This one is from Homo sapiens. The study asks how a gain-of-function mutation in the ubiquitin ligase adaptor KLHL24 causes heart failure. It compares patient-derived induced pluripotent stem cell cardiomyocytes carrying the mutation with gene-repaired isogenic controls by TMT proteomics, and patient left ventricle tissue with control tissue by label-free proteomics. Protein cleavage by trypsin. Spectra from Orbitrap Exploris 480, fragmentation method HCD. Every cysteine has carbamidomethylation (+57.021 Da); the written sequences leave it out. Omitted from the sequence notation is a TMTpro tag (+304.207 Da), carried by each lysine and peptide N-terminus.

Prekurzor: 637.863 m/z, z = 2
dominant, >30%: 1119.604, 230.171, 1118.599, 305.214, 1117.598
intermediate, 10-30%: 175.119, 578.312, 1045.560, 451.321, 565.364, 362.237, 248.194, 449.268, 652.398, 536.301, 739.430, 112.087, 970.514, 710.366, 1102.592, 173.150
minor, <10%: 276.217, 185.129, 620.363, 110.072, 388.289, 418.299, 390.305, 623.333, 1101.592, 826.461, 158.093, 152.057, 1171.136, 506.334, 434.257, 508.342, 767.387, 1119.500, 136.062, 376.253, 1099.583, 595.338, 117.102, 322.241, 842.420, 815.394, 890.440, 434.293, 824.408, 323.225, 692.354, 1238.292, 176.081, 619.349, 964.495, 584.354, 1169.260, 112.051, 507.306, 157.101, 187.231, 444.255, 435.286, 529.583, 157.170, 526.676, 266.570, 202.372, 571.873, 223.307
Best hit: GSSSSGGK
Probability correct: 0.99
Competing matches: -
Calculated mass: 1273.7123 Da | Matched intensity: 24% | Bonds covered: 7 of 7 | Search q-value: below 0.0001 | Residues the ladder does not order: none
Ions assigned:
tag ion 305.214
b1 362.237
y1-NH3 434.293
b2 449.268
y1 451.321
y2 508.342
b3 536.301
y3 565.364
a4 595.338
b4 623.333
y4 652.398
b5-H2O 692.354
b5 710.366
y5 739.430
b6 767.387
b7 824.408
y6 826.461